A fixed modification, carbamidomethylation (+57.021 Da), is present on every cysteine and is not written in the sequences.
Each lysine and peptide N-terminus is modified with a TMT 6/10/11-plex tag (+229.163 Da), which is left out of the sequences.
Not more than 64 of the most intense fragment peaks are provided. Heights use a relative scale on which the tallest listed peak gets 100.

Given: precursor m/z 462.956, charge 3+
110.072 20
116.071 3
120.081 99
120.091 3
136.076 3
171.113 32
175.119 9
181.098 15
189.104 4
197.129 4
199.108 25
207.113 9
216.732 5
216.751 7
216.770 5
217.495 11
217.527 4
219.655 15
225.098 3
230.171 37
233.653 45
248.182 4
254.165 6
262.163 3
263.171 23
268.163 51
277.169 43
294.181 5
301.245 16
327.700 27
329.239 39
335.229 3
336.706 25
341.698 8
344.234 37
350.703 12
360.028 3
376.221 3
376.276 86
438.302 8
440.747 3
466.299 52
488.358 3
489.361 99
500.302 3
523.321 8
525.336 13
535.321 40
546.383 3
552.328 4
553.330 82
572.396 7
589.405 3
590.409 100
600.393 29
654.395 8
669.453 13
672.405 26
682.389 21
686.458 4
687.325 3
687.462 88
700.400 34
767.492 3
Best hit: VHSFPTLK
Conf.: 99%
Bond coverage: 7 of 7
From protein: Protein disulfide-isomerase (P4hb, P04785)
Location: 439-446
Species: Rattus norvegicus
Precursor neutral mass: 1385.846 Da
Order taken from the database: none
Annotation: 110.072 -> immonium H | 120.081 -> immonium F | 171.113 -> int. PT-CO | 181.098 -> int. PT-H2O | 199.108 -> int. PT | 225.098 -> int. HS | 230.171 -> intact tag | 233.653 -> b2(2+) | 268.163 -> b3-H2O(2+) | 277.169 -> b3(2+) | 301.245 -> a1 | 329.239 -> b1 | 335.229 -> y4-H2O(2+) | 341.698 -> b4-H2O(2+) | 344.234 -> y4(2+) | 350.703 -> b4(2+) | 376.276 -> y1 | 438.302 -> a2 | 440.747 -> b6-H2O(2+) | 466.299 -> b2 | 489.361 -> y2 | 525.336 -> a3 | 535.321 -> b3-H2O | 553.330 -> b3 | 572.396 -> y3-H2O | 590.409 -> y3 | 669.453 -> y4-H2O | 672.405 -> a4 | 682.389 -> b4-H2O | 687.462 -> y4 | 700.400 -> b4

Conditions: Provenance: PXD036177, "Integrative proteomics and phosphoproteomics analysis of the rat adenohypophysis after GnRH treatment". Sample organism: Rattus norvegicus. Sample conditions: material: adenohypophysis; multiplexed conditions: negative control and GnRH (gonadorelin) treated. Peptides were generated by digestion with trypsin. Mass spectrometer: Q Exactive HF. Fragmentation method: HCD.